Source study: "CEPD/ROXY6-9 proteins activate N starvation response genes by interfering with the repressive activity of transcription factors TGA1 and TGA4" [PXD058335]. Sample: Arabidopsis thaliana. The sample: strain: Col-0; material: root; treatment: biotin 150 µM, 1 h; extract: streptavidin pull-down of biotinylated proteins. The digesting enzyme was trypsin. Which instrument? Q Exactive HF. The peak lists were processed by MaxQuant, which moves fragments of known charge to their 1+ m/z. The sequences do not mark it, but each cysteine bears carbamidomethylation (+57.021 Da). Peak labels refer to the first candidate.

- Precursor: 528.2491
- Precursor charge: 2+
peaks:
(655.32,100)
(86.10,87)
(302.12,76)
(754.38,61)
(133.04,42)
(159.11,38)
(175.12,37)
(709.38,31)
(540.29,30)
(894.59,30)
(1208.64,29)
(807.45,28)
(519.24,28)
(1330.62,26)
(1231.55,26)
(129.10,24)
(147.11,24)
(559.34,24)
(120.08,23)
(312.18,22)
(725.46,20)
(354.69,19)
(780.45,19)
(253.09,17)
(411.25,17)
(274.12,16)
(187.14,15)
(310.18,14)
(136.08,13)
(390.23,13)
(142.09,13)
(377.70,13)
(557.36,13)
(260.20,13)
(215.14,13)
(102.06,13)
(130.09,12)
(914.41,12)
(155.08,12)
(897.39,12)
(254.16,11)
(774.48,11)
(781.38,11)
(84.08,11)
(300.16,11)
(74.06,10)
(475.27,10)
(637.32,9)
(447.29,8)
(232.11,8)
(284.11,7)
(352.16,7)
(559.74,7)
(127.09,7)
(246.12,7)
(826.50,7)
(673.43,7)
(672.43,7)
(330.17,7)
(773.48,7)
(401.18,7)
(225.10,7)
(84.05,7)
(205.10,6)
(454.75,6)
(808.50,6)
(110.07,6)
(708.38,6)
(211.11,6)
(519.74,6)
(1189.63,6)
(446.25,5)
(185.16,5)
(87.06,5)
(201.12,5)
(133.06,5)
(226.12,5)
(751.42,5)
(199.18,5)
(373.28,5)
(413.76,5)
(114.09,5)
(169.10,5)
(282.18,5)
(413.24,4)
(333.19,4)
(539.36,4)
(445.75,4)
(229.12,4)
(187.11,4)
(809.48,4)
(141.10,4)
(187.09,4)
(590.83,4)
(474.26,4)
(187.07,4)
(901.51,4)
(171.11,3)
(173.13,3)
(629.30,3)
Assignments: 175.12 y1 +R, 312.18 y2 +H, 411.25 y3 +V, 540.29 y4 +E, 655.32 y5 +D, 754.38 y6 +V, 377.70 y6²⁺, 914.41 y7 +C, 142.09 b1 +(fo)-L, 302.12 b2 +C, 401.18 b3 +V, 897.39 y7-NH3, 284.11 b2-H2O, 114.09 a1, 274.12 a2, 519.24 p-H2O²⁺, 519.74 p-NH3²⁺, 84.05 immonium E-H2O, 86.10 immonium L/I, 102.06 immonium E, 110.07 immonium H, 133.04 immonium C(cam)
Best match: (fo)-LCVDEVHR
Match confidence: probable, 85%
Mods: formylation on the N-terminus | Calculated mass: 1054.4866 Da | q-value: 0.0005 | Observed mass: 1054.484 Da | Residues the ladder does not order: none